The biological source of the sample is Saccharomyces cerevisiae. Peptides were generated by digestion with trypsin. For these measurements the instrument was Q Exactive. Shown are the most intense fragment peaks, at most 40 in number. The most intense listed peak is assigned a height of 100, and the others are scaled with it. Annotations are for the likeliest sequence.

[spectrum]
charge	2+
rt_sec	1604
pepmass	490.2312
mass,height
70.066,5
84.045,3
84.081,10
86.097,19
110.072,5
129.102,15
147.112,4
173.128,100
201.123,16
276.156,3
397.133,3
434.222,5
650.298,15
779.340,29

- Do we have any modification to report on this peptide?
  No.

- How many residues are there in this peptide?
  It contains 9 residues.

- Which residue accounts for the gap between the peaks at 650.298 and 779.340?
  Spacing 129.042 -> glutamate (E), residue mass 129.043.

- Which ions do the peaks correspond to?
  147.112 = y1, 276.156 = y2, 434.222 = y4, 650.298 = y6, 779.340 = y7, 201.123 = b2, 129.102 = y1-H2O, 173.128 = a2, 84.045 = Imm-E-H2O, 84.081 = Imm-K-NH3, 86.097 = Imm-L/I

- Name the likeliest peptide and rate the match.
  SLETDSAEK
Conf.: high

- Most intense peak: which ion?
  Ion: a2. m/z: 173.128. Corresponds to the first 2 residues (SL), charge 1+, minus CO.

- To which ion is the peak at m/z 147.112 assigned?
  m/z 147.112 is due to y1, that is, the last residue (K), charge 1+.

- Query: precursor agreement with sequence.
  The expected m/z is 490.2326, making the error -2.8 ppm.

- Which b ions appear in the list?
  b2.